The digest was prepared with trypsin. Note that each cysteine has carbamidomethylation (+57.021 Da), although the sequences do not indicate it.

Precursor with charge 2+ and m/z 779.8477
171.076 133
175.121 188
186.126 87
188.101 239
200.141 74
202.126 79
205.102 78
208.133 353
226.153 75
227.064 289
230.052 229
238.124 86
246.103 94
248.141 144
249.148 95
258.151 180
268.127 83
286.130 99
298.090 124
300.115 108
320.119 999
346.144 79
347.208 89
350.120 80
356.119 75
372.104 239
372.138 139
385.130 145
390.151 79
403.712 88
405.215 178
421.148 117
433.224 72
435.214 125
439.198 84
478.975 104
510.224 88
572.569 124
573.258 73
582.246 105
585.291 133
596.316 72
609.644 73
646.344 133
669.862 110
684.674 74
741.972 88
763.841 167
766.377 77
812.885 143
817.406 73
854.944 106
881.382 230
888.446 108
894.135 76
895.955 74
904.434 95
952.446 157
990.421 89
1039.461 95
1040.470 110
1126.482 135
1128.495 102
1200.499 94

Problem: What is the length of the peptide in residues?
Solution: The peptide is 15 residues long.

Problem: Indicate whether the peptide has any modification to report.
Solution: Yes, record oxidation on M11.

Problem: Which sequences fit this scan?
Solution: FGDLSSADAIM[+15.9949]SNSK
Certainty: confident
Next best: none

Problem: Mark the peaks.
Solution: 435.214: y4 | 582.246: y5 +M[+15.9949] | 766.377: y7 +AI | 881.382: y8 +D | 952.446: y9 +A | 1039.461: y10 +S | 1126.482: y11 +S | 320.119: b3 +FGD | 1040.470: y10 iso1

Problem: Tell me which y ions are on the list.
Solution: y4, y5, y7, y8, y9, y10 and y11.

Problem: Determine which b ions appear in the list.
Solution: b3.

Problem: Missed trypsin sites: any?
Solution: Missed sites: 0.